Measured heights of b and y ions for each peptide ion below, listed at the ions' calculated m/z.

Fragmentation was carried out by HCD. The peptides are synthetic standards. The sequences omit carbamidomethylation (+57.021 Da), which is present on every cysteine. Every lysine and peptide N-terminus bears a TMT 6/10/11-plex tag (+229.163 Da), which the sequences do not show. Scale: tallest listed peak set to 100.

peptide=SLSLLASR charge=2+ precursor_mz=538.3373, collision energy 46
175.119 = 61 "y1"
262.151 = 10 "y2"
317.202 = 29 "b1"
333.188 = 10 "y3"
430.286 = 25 "b2"
446.272 = 9 "y4"
517.318 = 100 "b3"
559.356 = 7 "y5"
630.402 = 69 "b4"
646.388 = 10 "y6"
743.486 = 21 "b5"
759.472 = 7 "y7"
814.524 = 4 "b6"

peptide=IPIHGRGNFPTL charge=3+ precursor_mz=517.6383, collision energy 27
132.102 = 10 "y1"
233.150 = 2 "y2"
330.202 = 13 "y3"
343.254 = 6 "b1"
345.729 = 4 "b4^2"
452.290 = 1 "b6^2"
499.762 = 3 "y9^2"
537.822 = 9 "b8^2"
553.391 = 8 "b3"
611.356 = 100 "b9^2"
710.407 = 28 "b11^2"
861.458 = 4 "y8"

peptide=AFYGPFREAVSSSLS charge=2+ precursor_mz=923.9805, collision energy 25
219.134 = 2 "y2"
301.207 = 16 "b1"
448.276 = 13 "b2"
480.230 = 4 "y5"
534.795 = 3 "b7^2"
599.316 = 6 "b8^2"
611.339 = 15 "b3"
634.835 = 5 "b9^2"
668.361 = 5 "b4"
684.369 = 19 "b10^2"
727.885 = 11 "b11^2"
771.401 = 12 "b12^2"
814.917 = 46 "b13^2"
871.459 = 100 "b14^2"
1197.625 = 2 "b8"
1236.622 = 7 "y12"
1399.685 = 4 "y13"
1546.754 = 2 "y14"

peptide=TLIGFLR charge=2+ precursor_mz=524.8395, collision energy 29
175.119 = 90 "y1"
288.203 = 4 "y2"
331.218 = 27 "b1"
435.271 = 4 "y3"
444.302 = 25 "b2"
492.293 = 18 "y4"
557.386 = 33 "b3"
605.377 = 15 "y5"
614.407 = 54 "b4"
718.461 = 27 "y6"
761.476 = 100 "b5"
874.560 = 64 "b6"

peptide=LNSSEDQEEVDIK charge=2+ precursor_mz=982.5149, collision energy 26
343.254 = 21 "b1"
376.276 = 39 "y1"
457.297 = 11 "b2"
489.360 = 100 "y2"
544.329 = 7 "b3"
604.387 = 16 "y3"
631.361 = 4 "b4"
703.455 = 8 "y4"
760.404 = 7 "b5"
832.498 = 5 "y5"
875.431 = 25 "b6"
961.540 = 3 "y6"
1003.489 = 3 "b7"
1089.599 = 9 "y7"
1132.532 = 3 "b8"
1204.626 = 2 "y8"
1261.575 = 3 "b9"
1475.670 = 7 "b11"
1588.754 = 1 "b12"

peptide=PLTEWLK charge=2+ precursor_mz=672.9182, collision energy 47
327.223 = 15 "b1"
376.276 = 100 "y1"
440.307 = 63 "b2"
489.360 = 46 "y2"
541.355 = 44 "b3"
670.397 = 54 "b4"
675.439 = 23 "y3"
804.482 = 8 "y4"
856.477 = 9 "b5"
905.529 = 6 "y5"
969.561 = 2 "b6"

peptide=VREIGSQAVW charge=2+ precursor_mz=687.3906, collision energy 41
205.097 = 47 "y1"
304.166 = 6 "y2"
329.239 = 11 "b1"
436.264 = 21 "b6^2"
485.340 = 9 "b2"
500.293 = 100 "b7^2"
535.811 = 22 "b8^2"
614.382 = 10 "b3"
784.488 = 8 "b5"
871.520 = 37 "b6"
999.578 = 41 "b7"
1070.616 = 22 "b8"

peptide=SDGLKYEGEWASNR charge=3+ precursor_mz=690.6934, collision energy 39
175.119 = 73 "y1"
289.162 = 11 "y2"
317.202 = 27 "b1"
376.194 = 16 "y3"
432.229 = 100 "b2"
447.231 = 18 "y4"
480.300 = 38 "b5^2"
489.251 = 25 "b3"
561.832 = 16 "b6^2"
602.335 = 39 "b4"
626.353 = 38 "b7^2"
633.310 = 48 "y5"
654.864 = 23 "b8^2"
719.385 = 96 "b9^2"
734.873 = 12 "y10^2"
762.353 = 4 "y6"
791.415 = 4 "y11^2"
812.425 = 23 "b10^2"
819.374 = 45 "y7"
819.925 = 45 "y12^2"
847.943 = 12 "b11^2"
877.439 = 11 "y13^2"
891.459 = 4 "b12^2"
1111.480 = 16 "y9"

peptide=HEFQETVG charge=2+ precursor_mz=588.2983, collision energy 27
175.108 = 14 "y2"
276.155 = 5 "y3"
367.229 = 2 "b1"
386.203 = 30 "b4^2"
450.724 = 59 "b5^2"
496.272 = 7 "b2"
501.248 = 100 "b6^2"
550.782 = 9 "b7^2"
643.340 = 14 "b3"
771.399 = 14 "b4"
900.441 = 18 "b5"
1001.489 = 16 "b6"

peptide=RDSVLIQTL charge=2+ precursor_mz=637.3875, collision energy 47
132.102 = 49 "y1"
233.150 = 32 "y2"
344.203 = 67 "b4^2"
386.271 = 28 "b1"
400.745 = 100 "b5^2"
457.287 = 18 "b6^2"
501.298 = 20 "b2"
521.316 = 7 "b7^2"
588.330 = 33 "b3"
687.399 = 77 "b4"
773.477 = 41 "y7"
800.483 = 71 "b5"
913.567 = 13 "b6"
1041.625 = 2 "b7"

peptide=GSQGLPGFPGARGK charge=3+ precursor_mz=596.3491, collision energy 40
287.192 = 15 "b1"
295.203 = 2 "y3^2"
330.721 = 1 "y4^2"
374.224 = 16 "b2"
376.276 = 19 "y1"
407.758 = 20 "y6^2"
433.297 = 34 "y2"
481.293 = 4 "y7^2"
502.282 = 22 "b3"
509.803 = 3 "y8^2"
558.330 = 47 "y9^2"
559.304 = 100 "b4"
589.398 = 2 "y3"
614.872 = 6 "y10^2"
643.383 = 18 "y11^2"
672.388 = 85 "b5"
677.875 = 3 "b12^2"
706.386 = 2 "b13^2"
707.412 = 7 "y12^2"
717.457 = 4 "y5"
750.928 = 7 "y13^2"
769.441 = 4 "b6"
814.510 = 29 "y6"
826.462 = 39 "b7"
973.530 = 15 "b8"
1018.600 = 9 "y8"
1115.652 = 70 "y9"
1127.605 = 3 "b10"
1228.736 = 2 "y10"
1285.758 = 6 "y11"